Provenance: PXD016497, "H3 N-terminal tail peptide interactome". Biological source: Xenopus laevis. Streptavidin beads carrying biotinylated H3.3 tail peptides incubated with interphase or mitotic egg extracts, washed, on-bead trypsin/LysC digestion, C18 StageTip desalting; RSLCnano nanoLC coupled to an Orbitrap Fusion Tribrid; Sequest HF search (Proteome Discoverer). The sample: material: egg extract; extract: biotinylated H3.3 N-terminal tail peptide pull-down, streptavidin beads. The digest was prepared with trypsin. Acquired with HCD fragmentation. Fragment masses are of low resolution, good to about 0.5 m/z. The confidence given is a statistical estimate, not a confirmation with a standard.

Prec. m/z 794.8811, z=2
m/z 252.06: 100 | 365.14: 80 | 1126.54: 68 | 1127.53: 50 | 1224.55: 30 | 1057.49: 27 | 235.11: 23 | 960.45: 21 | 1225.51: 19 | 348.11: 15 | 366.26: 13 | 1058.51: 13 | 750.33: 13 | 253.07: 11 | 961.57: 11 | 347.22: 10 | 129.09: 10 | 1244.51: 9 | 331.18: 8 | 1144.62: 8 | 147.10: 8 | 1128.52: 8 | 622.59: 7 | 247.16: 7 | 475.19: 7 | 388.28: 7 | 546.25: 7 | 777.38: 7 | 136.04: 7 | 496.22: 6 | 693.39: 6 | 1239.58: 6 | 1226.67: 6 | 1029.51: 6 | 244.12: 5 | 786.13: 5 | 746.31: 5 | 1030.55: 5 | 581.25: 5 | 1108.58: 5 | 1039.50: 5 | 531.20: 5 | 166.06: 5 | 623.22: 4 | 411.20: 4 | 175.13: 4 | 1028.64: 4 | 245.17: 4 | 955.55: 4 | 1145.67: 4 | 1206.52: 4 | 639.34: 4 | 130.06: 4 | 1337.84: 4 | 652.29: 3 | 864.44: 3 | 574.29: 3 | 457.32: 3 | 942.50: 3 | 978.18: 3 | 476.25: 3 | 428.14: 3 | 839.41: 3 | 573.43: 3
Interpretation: NHIPS[Phospho]PIGFASGPSK - firm
PTMs: phosphorylation on S5 | Elemental formula: C68H106N19O23P | Theoretical neutral mass: 1587.7447 Da | Matched intensity: 65% | Bond coverage: 10 of 14 | Source protein: Eukaryotic translation initiation factor 4E nuclear import factor 1 S homeolog isoform X1 (eif4enif1.S, A0A8J1LRY4) | Residues: 603-617 | Measured neutral mass: 1587.748 Da | Order not fixed by the main ion series: N1-H2, P4-S5, P6-I7, P13-S14
Identified fragments: 129.09 is y1-H2O; 147.10 is y1; 235.11 is b2-NH3; 252.06 is b2; 331.18 is y3; 347.22 is b3-H2O or y7^2+; 348.11 is b3-NH3; 365.14 is b3; 366.26 is b3 iso1; 388.28 is y4; 475.19 is y5; 476.25 is y5 iso1; 531.20 is b5-H3PO4; 546.25 is y6; 693.39 is y7; 750.33 is y8; 839.41 is b7; 942.50 is y10-H2O; 960.45 is y10; 961.57 is y10 iso1; 1029.51 is y11-H3PO4; 1126.54 is y12-H3PO4; 1206.52 is y12-H2O; 1224.55 is y12; 1225.51 is y12 iso1; 1239.58 is y13-H3PO4